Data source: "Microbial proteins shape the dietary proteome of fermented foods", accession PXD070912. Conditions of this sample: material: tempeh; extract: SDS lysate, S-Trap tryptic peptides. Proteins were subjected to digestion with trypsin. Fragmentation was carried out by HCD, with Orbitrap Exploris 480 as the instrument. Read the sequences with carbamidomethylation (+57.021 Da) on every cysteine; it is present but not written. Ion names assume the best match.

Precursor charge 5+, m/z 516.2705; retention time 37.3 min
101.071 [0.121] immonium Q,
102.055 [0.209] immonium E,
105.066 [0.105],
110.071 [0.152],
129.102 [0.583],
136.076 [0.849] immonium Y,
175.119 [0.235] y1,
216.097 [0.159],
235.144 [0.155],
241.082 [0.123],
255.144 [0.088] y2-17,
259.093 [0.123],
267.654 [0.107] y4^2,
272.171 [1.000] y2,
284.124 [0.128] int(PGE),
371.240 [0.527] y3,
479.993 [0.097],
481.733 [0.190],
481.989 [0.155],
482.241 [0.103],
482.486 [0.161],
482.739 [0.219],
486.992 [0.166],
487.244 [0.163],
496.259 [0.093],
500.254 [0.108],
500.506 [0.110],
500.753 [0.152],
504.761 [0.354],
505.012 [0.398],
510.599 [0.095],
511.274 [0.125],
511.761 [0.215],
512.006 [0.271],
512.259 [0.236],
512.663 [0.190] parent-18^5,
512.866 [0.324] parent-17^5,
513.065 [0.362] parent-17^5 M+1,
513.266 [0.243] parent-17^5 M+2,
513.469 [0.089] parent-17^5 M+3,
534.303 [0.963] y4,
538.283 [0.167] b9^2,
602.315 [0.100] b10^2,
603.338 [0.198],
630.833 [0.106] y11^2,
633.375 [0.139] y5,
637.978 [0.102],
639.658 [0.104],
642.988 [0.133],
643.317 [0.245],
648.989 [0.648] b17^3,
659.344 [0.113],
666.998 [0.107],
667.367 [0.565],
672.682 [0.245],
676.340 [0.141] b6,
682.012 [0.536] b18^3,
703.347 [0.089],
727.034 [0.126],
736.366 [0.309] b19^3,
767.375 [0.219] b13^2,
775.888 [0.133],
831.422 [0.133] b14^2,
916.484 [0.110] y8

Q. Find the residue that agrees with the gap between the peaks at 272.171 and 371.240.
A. The two peaks differ by 99.069; this matches valine (V), residue mass 99.068.

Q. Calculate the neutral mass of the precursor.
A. That works out to 2576.316 Da: (m/z − 1.00728) × 5.

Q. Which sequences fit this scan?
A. TGRYPTRKDQNSEKPGEVYVPR (very strong, 99%)

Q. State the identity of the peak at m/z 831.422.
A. The m/z 831.422 peak is b14^2, meaning the first 14 residues (TGRYPTRKDQNSEK), charge 2+.

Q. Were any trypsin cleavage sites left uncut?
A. Count: 3. Location: after R3, R7 and K8.

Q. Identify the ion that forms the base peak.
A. The ion y2 accounts for m/z 272.171: the last 2 residues (PR), charge 1+.

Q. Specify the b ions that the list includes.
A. b6, b9, b10, b13, b14, b17, b18 and b19.